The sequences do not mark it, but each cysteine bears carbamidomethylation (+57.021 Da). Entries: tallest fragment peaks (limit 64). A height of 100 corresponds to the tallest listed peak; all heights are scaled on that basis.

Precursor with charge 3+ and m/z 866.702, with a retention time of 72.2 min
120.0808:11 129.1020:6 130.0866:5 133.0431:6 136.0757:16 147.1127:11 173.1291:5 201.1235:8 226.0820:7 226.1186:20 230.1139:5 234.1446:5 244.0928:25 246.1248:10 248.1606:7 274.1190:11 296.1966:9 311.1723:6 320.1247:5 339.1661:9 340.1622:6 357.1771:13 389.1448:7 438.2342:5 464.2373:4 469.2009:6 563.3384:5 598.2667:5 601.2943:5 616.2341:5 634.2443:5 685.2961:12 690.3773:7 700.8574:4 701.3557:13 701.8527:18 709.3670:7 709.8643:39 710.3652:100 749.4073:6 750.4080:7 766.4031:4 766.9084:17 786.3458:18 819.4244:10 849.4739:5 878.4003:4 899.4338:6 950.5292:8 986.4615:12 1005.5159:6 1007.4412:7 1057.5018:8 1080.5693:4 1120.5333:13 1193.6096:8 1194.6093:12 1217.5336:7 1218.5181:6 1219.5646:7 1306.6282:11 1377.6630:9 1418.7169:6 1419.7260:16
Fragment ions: y1 +K 147.1127 | y4 +SGF 438.2342 | y5 +C 598.2667 | y6 +S 685.2961 | y7 +T 786.3458 | y8 +L 899.4338 | y9 +S 986.4615 | y10 +A 1057.5018 | y11 +C 1217.5336 | b2 +SW 274.1190 | b3 +D 389.1448 | b6 +TGS 634.2443 | b13 1218.5181 | y1-H2O 129.1020 | y1-NH3 130.0866 | b6-H2O 616.2341 | a2 246.1248 | imm(F) 120.0808 | imm(C(cam)) 133.0431 | imm(Y) 136.0757
Assignment: SWDTGSPSSANAGYCASLTSCSGFK - 0.99
Modified residues: only the fixed ones
Formula: C108H160N30O41S2
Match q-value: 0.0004
Organism: Homo sapiens
Observed mass: 2597.084 Da

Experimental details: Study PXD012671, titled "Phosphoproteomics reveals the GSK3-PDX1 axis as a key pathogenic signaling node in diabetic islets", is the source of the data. Species in the dataset: Homo sapiens and Mus musculus. The peptides result from digestion with trypsin. The spectra come from Q Exactive, and fragmentation was by HCD.